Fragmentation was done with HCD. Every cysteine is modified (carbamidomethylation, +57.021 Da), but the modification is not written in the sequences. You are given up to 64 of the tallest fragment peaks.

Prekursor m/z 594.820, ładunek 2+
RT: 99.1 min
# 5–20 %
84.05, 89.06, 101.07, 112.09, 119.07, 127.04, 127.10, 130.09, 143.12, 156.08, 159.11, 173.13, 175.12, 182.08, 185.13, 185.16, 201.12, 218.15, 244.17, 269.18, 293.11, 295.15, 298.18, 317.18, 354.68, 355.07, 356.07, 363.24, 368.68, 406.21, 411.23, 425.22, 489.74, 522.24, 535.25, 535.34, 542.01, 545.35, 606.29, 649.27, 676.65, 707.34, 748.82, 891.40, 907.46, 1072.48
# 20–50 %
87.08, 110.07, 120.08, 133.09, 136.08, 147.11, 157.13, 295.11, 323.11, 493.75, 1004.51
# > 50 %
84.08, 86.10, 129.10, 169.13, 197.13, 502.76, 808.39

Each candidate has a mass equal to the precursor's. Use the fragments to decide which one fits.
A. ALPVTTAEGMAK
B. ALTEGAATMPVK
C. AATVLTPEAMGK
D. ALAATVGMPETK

Option A. The number of matched b and y ions is 11 for A, 4 for B, 3 for C and 4 for D.

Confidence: firm
Explained peaks: 84.05 is imm(E-H2O), 84.08 is imm(K-NH3), 86.10 is imm(L/I), 129.10 is y1-H2O, 130.09 is y1-NH3, 147.11 is y1, 157.13 is a2, 185.13 is b2, 201.12 is y2-NH3, 218.15 is y2, 298.18 is int PVT, 363.24 is b4-H2O, 406.21 is y4, 493.75 is y10-H2O^2, 502.76 is y10^2, 535.25 is y5, 606.29 is y6, 707.34 is y7, 808.39 is y8, 907.46 is y9, 1004.51 is y10